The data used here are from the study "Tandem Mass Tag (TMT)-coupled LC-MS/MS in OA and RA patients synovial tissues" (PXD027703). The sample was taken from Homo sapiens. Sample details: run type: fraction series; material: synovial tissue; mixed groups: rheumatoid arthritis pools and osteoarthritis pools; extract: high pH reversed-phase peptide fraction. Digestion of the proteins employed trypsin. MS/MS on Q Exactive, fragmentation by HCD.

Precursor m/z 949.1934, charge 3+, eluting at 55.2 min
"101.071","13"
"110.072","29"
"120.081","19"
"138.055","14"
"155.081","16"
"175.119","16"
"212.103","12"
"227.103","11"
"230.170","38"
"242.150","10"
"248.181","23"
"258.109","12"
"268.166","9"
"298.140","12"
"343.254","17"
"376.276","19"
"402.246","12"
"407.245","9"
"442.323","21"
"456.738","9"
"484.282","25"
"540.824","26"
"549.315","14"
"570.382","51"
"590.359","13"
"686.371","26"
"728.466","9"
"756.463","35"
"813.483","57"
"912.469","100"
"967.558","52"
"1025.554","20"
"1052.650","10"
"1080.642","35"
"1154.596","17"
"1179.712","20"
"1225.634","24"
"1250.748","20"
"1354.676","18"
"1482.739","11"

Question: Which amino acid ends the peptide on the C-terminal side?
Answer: Residue: arginine (R).

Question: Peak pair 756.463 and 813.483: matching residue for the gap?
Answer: The spacing of 57.020 matches glycine (G), whose residue mass is 57.021.

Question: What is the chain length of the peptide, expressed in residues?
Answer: 24 residues.

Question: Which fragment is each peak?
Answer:
mz,ion
175.119,y_1
402.246,y_4
549.315,y_5
686.371,y_6
912.469,y_8
456.738,y_8++
1025.554,y_9
1154.596,y_10
1225.634,y_11
1354.676,y_12
1482.739,y_13
343.254,b_1
442.323,b_2
570.382,b_3
756.463,b_4
813.483,b_5
967.558,b_7
1080.642,b_8
1179.712,b_9
1250.748,b_10
728.466,a_4
1052.650,a_8
155.081,internal GP
212.103,internal GPG
227.103,internal PE
242.150,internal LQ
258.109,internal QE
268.166,internal PGL
101.071,imm. Q
110.072,imm. H
120.081,imm. F
230.170,tag ion

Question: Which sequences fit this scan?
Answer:
  (+229.16)-LVQWGPGLVALQEAEIPEHFGAVR | firm

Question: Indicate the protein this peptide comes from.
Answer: Echinoderm microtubule-associated protein-like 3 (EML3, Q32P44), residues 538 to 561.

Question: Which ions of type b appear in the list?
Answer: b1, b2, b3, b4, b5, b7, b8, b9 and b10.

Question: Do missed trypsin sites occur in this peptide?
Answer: Zero missed sites.

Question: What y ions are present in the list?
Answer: y1, y4, y5, y6, y8, y9, y10, y11, y12 and y13.